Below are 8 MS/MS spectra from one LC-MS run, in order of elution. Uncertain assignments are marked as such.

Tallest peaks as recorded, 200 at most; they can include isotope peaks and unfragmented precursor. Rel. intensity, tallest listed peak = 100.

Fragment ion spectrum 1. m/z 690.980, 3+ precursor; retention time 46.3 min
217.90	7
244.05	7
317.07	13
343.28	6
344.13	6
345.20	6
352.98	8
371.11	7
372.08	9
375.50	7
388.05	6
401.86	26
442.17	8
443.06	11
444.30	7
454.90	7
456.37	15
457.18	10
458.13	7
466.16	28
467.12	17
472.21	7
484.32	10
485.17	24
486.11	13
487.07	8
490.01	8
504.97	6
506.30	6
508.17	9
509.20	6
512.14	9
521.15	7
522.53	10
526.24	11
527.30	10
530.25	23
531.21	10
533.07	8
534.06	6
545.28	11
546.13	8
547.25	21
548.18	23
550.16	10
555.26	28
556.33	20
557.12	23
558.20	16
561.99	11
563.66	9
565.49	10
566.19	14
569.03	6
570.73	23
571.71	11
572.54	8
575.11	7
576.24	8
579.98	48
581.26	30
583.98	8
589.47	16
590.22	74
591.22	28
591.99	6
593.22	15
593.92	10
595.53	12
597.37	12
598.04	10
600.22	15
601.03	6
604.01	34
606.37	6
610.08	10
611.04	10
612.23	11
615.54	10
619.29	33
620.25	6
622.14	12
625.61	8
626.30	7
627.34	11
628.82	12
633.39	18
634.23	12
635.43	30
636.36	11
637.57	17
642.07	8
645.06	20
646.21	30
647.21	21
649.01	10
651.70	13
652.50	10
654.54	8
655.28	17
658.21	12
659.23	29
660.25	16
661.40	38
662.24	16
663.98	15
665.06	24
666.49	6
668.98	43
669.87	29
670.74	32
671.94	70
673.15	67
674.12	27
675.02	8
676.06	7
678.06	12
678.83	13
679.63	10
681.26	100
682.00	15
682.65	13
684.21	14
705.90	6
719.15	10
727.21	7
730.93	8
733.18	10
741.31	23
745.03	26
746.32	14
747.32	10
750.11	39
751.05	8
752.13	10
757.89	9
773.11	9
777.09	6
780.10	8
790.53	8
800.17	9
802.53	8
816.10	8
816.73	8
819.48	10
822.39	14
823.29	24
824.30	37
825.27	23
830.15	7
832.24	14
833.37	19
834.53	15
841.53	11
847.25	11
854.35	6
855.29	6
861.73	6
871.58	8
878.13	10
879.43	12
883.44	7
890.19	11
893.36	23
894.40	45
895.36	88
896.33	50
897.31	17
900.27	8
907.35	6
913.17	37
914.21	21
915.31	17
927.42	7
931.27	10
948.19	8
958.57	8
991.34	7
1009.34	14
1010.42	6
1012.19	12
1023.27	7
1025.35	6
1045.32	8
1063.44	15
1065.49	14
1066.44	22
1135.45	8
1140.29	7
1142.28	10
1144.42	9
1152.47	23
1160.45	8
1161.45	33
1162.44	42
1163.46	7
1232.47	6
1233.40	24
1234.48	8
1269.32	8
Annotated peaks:
mz,ion
217.90,y2
590.22,y5
750.11,y6
913.17,y7
1012.19,y8
1140.29,y9
1269.32,y10
635.43,y10^2+
550.16,b4
931.27,b7
530.25,b8^2+
579.98,b9^2+
661.40,b10^2+
741.31,b11^2+
847.25,b13^2+
927.42,b14^2+
570.73,y9^2+ or b9-18^2+
591.22,y5 iso1
751.05,y6 iso1
914.21,y7 iso1
Candidates:
* RFVFHN[Deamidated]EQVYC[Carbamidomethyl]PDC[Carbamidomethyl]AK | 0.85

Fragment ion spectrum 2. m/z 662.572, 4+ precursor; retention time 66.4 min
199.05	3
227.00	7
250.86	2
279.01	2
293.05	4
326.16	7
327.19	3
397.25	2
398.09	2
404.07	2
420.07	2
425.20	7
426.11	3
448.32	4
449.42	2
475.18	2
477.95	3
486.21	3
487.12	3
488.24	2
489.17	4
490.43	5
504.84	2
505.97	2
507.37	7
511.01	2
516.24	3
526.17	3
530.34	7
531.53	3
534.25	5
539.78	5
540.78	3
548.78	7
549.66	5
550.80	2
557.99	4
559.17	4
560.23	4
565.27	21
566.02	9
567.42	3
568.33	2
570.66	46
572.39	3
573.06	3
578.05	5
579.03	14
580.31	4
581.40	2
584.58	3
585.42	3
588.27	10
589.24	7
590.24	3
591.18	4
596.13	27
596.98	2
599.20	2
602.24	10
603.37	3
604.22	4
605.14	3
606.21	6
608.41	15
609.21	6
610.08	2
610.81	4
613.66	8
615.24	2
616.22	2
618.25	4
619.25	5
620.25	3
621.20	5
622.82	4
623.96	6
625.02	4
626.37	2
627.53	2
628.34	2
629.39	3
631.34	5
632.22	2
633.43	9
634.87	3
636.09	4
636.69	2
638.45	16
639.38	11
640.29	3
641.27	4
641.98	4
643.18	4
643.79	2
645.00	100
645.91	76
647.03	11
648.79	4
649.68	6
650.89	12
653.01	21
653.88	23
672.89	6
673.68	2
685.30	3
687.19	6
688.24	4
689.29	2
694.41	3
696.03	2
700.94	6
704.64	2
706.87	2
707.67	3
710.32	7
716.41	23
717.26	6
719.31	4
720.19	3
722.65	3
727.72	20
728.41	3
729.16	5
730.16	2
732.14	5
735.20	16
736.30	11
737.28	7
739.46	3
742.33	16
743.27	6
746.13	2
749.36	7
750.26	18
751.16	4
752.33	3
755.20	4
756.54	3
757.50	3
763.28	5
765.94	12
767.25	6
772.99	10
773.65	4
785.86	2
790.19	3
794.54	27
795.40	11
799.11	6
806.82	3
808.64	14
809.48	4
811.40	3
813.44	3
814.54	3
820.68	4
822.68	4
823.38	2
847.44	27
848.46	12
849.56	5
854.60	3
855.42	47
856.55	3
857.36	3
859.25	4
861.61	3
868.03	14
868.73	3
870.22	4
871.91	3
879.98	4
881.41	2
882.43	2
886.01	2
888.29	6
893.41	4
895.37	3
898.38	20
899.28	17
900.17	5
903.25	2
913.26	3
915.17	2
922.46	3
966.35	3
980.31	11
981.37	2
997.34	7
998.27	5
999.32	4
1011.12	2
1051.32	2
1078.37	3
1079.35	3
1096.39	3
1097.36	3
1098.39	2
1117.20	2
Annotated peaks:
mz,ion
742.33,y6
608.41,y11^2+
716.41,y13^2+
765.94,y14^2+
794.54,y15^2+
868.03,y16^2+
579.03,y16^3+
633.43,y17^3+
750.26,b7
913.26,b8
645.00,y5 or b6-18
743.27,y6 iso1
751.16,b7 iso1
Candidates:
* STEECLSYFGVSETTGLTPDQVKR | 0.90

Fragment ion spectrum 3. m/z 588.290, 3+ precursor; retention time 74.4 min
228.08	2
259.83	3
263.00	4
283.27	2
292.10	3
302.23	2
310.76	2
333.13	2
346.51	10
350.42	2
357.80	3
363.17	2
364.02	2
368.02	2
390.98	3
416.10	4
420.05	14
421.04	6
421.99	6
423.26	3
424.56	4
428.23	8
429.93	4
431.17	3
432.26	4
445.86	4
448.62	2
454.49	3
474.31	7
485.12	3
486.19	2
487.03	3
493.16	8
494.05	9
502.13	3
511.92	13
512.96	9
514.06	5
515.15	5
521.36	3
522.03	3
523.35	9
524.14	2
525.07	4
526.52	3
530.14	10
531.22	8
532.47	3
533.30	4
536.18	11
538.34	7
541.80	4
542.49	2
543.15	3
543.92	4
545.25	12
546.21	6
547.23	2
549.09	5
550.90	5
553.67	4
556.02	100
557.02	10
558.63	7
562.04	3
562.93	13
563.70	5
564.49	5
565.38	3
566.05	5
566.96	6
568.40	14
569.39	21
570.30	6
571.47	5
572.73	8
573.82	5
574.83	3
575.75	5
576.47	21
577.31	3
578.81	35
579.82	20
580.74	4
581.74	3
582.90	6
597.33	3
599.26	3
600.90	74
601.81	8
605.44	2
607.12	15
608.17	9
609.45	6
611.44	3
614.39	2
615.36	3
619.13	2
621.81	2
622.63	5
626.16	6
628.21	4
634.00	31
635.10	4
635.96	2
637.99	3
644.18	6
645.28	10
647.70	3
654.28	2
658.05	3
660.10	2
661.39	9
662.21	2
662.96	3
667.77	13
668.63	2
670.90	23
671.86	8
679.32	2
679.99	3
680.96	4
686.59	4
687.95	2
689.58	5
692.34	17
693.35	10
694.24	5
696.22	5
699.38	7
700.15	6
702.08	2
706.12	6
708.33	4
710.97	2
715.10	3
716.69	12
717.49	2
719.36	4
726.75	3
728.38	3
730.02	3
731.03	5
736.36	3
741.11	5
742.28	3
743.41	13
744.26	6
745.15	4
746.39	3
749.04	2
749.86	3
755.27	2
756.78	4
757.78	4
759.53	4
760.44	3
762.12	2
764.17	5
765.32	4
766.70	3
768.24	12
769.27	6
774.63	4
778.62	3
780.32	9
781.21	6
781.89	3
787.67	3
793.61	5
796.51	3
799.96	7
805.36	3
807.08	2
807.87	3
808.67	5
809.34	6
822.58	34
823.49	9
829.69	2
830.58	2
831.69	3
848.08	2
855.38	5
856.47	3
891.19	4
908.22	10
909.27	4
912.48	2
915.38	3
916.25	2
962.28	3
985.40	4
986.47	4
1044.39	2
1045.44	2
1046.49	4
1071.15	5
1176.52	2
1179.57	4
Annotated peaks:
mz,ion
545.25,y5
692.34,y6
855.38,y7
428.23,y7^2+
578.81,y10^2+
716.69,y12^2+
494.05,b4
607.12,b5
908.22,b8
536.18,b9^2+
645.28,b11^2+
822.58,y14-18^2+
600.90,b10-18^2+
743.41,b13-18^2+
693.35,y6 iso1
856.47,y7 iso1
909.27,b8 iso1
Candidates:
* TDNYIN[Deamidated]GEYFATIIK | 0.90

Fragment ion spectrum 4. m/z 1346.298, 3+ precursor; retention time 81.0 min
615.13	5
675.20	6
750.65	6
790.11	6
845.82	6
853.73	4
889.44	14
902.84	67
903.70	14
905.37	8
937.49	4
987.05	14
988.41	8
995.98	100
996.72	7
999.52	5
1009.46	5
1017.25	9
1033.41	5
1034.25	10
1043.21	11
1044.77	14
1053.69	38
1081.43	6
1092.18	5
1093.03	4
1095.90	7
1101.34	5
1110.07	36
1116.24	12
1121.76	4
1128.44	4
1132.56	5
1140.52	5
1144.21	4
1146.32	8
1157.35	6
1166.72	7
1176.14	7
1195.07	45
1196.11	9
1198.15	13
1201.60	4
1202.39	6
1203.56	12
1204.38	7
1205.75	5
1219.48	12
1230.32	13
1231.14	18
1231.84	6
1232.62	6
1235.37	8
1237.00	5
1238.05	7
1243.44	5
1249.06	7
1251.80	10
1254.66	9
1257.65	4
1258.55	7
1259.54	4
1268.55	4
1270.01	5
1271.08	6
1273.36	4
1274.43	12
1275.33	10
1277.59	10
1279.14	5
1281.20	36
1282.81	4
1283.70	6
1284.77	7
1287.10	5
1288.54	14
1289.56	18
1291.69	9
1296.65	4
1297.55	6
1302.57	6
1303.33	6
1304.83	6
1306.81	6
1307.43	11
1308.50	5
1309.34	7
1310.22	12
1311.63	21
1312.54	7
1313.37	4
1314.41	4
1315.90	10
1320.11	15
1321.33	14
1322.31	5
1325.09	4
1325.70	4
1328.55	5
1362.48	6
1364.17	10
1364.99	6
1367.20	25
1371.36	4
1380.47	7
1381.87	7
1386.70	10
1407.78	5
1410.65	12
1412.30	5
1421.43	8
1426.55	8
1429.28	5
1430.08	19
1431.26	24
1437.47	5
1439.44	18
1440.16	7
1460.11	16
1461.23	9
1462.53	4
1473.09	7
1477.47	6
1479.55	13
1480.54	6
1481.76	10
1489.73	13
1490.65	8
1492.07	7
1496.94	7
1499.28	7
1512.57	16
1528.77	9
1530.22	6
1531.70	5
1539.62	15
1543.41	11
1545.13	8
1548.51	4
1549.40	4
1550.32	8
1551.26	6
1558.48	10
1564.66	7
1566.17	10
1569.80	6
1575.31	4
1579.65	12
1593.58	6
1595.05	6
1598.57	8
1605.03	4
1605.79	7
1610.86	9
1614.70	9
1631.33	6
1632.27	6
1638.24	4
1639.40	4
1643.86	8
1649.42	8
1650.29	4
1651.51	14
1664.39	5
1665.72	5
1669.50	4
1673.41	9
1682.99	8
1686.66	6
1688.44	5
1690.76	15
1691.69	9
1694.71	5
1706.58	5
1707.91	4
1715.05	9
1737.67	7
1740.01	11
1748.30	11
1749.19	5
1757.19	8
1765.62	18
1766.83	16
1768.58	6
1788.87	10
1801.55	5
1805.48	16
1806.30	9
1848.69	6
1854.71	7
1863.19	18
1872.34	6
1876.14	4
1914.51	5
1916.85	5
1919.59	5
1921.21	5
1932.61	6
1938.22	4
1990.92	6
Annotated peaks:
mz,ion
889.44,y8
988.41,y9
1203.56,y11
1579.65,y15
1707.91,y16
902.84,y17^2+
995.98,y18^2+
1053.69,y19^2+
1110.07,y20^2+
1195.07,y22^2+
1281.20,y24^2+
1748.30,y32^2+
1805.48,y33^2+
1863.19,y34^2+
1043.21,b9
1690.76,y31^2+ or y16-17
1204.38,y11 iso1
Candidates:
* QAIDDDC[Carbamidomethyl]N[Ammonia-loss]QTGQM[Oxidation]TAGLLDWPQGTFASQVTLEGDKVK | 0.15
* QAIDDDC[Carbamidomethyl]NQTGQ[Ammonia-loss]M[Oxidation]TAGLLDWPQGTFASQVTLEGDKVK | 0.15
* QAIDDDC[Carbamidomethyl]NQ[Ammonia-loss]TGQM[Oxidation]TAGLLDWPQGTFASQVTLEGDKVK | 0.05
Too few site-determining ions to place the modification firmly.

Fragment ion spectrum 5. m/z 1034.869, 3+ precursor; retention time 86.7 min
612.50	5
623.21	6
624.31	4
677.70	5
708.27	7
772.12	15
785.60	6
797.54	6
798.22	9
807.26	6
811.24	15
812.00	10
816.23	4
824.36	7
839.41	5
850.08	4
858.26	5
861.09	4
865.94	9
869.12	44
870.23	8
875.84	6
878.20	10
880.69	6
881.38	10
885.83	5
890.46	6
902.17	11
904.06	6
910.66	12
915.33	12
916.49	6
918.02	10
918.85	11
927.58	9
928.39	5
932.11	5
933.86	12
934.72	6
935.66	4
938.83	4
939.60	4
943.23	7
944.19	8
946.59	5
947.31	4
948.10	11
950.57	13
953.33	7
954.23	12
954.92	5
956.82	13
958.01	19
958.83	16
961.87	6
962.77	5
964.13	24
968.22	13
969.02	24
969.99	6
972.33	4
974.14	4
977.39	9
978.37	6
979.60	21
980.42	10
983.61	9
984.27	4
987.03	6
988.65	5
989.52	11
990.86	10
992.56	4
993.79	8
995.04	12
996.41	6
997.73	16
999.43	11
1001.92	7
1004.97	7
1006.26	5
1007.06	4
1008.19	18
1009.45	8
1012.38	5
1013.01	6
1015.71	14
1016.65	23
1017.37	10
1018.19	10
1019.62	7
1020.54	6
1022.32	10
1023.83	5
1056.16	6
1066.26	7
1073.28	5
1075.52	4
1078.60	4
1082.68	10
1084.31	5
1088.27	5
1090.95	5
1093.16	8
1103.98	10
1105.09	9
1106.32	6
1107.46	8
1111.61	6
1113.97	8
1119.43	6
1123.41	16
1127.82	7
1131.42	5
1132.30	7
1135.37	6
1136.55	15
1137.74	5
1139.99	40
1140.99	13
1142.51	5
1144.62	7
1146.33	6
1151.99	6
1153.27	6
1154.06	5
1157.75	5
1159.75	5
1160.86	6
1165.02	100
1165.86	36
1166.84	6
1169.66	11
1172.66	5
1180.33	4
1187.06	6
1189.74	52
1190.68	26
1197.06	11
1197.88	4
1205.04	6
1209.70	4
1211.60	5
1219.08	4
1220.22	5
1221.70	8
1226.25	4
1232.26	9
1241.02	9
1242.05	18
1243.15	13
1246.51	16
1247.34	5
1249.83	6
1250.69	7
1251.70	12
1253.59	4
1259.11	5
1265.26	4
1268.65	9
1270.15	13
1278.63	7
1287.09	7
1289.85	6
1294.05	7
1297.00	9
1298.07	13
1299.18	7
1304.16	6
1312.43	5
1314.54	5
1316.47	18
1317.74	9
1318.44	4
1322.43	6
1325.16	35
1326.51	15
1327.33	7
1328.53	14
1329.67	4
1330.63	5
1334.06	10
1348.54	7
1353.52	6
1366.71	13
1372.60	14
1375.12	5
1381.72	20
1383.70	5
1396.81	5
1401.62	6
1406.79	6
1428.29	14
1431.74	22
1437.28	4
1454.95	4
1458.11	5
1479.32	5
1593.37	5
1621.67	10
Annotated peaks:
mz,ion
1621.67,y16
869.12,y17^2+
969.02,y19^2+
1082.68,y21^2+
1139.99,y22^2+
1189.74,y23^2+
1246.51,y24^2+
1297.00,y25^2+
1325.16,y26^2+
1381.72,y27^2+
1366.71,b13
Candidates:
* VIQLGTLVDNLTVDPATGDILAGCHPNPMK | 0.90

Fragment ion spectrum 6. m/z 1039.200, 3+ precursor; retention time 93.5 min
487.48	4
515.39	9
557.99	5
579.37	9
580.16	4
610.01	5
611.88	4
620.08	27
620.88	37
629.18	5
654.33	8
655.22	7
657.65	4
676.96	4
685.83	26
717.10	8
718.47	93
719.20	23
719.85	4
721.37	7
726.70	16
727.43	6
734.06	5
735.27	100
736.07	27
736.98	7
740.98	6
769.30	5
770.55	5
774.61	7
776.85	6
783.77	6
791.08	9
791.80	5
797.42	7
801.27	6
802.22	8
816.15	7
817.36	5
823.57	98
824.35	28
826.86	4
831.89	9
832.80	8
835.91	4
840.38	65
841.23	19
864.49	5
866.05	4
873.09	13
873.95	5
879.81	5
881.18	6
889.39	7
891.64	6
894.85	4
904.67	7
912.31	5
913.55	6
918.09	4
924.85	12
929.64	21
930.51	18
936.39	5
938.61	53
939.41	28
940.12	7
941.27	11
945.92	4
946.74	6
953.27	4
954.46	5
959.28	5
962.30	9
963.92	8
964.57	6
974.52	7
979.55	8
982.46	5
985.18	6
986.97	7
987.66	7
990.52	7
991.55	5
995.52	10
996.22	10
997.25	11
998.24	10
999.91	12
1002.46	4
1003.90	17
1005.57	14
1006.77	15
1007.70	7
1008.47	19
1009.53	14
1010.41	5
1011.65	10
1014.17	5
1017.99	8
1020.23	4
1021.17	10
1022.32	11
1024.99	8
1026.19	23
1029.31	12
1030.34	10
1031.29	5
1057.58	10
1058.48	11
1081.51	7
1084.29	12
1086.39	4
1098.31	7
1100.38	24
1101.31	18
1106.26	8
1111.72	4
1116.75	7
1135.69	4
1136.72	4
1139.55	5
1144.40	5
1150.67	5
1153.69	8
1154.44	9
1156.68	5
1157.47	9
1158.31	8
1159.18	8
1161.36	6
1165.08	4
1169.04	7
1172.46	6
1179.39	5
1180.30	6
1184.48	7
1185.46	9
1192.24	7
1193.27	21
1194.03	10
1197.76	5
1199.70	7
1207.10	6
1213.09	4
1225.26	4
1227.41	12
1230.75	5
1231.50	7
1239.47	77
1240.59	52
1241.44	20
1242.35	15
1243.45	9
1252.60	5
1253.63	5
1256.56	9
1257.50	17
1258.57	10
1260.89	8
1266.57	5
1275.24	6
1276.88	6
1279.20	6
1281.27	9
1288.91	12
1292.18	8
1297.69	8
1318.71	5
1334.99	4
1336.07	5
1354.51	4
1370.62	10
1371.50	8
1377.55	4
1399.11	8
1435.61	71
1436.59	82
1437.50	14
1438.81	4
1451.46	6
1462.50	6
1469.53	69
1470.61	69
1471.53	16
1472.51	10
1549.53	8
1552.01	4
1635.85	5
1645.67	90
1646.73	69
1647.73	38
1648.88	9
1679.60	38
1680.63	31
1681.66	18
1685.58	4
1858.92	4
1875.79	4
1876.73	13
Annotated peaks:
mz,ion
801.27,y7
1029.31,y9
1239.47,y11
1435.61,y13
718.47,y13^2+
1645.67,y15
823.57,y15^2+
873.09,y16^2+
1858.92,y17
979.55,y18^2+
1008.47,y19^2+
1057.58,y20^2+
1257.50,y24^2+
717.10,b6
816.15,b7
1100.38,b10
579.37,b11^2+
1256.56,b12
1370.62,b13
685.83,b13^2+
1469.53,b14
735.27,b14^2+
783.77,b15^2+
1679.60,b16
840.38,b16^2+
1875.79,b18
938.61,b18^2+
1157.47,b11 or b22^2+
1101.31,b10 iso1
1240.59,y11 iso1
1371.50,b13 iso1
1646.73,y15 iso1
1680.63,b16 iso1
Candidates:
* YAHMVDVGQVGVNVPIPVPLPMFSFTGSR as its M+1 isotope | 0.85

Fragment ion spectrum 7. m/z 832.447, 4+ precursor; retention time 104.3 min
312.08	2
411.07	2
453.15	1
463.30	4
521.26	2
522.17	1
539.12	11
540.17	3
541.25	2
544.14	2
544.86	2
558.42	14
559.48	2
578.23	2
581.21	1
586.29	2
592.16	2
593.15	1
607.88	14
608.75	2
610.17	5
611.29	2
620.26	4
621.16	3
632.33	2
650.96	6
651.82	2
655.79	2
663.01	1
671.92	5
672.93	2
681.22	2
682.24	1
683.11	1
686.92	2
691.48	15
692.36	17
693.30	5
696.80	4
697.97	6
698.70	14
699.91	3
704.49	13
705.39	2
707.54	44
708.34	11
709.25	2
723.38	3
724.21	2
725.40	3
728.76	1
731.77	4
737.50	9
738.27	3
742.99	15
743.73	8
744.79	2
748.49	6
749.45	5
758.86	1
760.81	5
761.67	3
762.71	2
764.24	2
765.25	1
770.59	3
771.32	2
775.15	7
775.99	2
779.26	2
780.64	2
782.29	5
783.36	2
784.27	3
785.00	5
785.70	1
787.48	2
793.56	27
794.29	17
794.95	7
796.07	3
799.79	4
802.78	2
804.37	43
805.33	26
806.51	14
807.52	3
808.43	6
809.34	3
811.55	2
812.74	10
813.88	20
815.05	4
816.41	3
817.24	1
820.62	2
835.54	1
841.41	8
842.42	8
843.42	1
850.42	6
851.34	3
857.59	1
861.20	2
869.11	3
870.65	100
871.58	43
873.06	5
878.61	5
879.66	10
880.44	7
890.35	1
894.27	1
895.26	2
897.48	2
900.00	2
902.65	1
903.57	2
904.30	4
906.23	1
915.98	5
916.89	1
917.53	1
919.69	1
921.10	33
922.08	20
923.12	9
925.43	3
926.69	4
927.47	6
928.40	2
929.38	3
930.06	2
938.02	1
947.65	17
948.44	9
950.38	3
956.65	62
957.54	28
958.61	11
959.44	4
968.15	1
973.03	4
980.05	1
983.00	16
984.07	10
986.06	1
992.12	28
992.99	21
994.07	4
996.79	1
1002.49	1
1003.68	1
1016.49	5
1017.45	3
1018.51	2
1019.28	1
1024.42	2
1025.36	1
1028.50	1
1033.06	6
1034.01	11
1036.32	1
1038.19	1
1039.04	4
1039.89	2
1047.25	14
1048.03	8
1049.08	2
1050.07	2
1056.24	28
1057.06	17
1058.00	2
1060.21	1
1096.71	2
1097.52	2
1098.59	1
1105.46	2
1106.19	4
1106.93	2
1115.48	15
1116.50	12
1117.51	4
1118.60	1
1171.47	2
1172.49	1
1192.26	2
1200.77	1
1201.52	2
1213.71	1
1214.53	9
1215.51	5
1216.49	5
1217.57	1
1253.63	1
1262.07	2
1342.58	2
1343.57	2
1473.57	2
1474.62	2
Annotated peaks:
mz,ion
813.88,y14^2+
870.65,y15^2+
1106.19,y19^2+
1214.53,y21^2+
1034.01,y27^3+
812.74,b7
1115.48,b10
558.42,b10^2+
794.29,b14^2+
1116.50,b10 iso1
Candidates:
* ILLLPYVSSELNMIIMLPDEHVELSTVEK as its M+1 isotope | 0.90

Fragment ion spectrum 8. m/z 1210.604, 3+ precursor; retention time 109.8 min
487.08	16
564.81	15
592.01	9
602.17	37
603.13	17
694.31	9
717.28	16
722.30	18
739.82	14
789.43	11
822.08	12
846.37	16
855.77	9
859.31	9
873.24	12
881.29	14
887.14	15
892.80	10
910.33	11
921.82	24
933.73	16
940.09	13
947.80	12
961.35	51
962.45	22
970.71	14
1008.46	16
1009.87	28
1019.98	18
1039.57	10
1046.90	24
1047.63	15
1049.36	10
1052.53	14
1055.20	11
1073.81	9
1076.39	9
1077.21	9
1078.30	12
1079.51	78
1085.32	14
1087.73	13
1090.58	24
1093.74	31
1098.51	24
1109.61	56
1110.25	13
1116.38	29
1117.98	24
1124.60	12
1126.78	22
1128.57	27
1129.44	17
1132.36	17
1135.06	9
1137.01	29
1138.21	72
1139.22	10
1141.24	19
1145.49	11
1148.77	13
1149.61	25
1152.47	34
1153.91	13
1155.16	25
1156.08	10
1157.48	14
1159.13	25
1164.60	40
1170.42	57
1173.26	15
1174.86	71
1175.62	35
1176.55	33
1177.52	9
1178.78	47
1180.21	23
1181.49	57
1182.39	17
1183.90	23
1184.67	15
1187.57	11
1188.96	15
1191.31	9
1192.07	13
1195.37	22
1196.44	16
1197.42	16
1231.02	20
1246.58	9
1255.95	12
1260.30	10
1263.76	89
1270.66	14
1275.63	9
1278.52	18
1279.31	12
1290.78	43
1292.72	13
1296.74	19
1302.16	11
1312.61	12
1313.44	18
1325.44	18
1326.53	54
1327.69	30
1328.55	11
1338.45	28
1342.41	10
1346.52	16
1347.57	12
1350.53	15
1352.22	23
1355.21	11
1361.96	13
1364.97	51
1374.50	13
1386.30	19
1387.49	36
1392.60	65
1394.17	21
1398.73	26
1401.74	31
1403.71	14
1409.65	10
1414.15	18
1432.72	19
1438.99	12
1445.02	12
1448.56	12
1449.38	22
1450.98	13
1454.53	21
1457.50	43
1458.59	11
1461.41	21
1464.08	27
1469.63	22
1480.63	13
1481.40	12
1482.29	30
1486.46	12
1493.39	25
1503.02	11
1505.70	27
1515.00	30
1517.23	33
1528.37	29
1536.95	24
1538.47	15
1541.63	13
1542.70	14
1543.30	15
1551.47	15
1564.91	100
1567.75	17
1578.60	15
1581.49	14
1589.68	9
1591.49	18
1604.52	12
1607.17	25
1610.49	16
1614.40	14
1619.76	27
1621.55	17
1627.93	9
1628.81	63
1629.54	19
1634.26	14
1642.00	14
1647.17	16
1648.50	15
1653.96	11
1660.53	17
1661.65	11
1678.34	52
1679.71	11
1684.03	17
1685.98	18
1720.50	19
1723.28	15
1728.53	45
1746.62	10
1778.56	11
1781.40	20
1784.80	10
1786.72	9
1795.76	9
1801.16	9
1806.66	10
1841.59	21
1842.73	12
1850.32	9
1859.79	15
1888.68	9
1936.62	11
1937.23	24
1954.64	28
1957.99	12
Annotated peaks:
mz,ion
487.08,y5
602.17,y6
846.37,y8
961.35,y9
1152.47,y22^2+
1302.16,y25^2+
1660.53,y33^2+
921.82,b18^2+
1178.78,b23^2+
1278.52,b25^2+
1392.60,b27^2+
1628.81,b31^2+
1728.53,b34^2+
603.13,y6 iso1
962.45,y9 iso1
Candidates:
* YFVSSGSVTVNADSSVQ[Deamidated]LLAEEAVTLDMLDLGAAR | 0.35
* YFVSSGSVTVN[Deamidated]ADSSVQLLAEEAVTLDMLDLGAAR | 0.25
* YFVSSGSVTVNADSSVQLLAEEAVTLDMLDLGAAR as its M+1 isotope | 0.10

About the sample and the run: For digestion, trypsin was used. Precursor fragmentation: CID. MS2 resolution: low (0.5 m/z tolerance).